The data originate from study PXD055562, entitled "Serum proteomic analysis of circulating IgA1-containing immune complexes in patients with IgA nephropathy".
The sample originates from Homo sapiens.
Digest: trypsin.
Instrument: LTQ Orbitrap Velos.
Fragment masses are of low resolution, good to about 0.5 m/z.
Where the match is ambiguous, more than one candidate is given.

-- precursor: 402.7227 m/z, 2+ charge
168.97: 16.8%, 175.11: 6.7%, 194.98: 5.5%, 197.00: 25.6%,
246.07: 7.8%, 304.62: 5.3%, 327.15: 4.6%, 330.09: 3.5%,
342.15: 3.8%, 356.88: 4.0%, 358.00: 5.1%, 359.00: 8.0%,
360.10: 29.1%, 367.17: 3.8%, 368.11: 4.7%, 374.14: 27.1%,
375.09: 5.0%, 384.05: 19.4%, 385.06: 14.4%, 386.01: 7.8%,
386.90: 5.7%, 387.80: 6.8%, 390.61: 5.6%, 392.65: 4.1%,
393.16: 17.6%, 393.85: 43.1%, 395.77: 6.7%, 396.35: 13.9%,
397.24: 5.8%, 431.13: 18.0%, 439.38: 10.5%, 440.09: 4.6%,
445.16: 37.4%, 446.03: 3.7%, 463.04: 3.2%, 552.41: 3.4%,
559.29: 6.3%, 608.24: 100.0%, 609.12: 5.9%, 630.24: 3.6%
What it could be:
- NLM(ox)ALAR (0.35)
- SSAQQRK (0.10)
Fragment annotation for the first candidate: 175.11 [y1] | 246.07 [y2] | 559.29 [b5] | 630.24 [b6] | 342.15 [y3-17] | 358.00 [b3-17] | 393.85 [parent-18^2]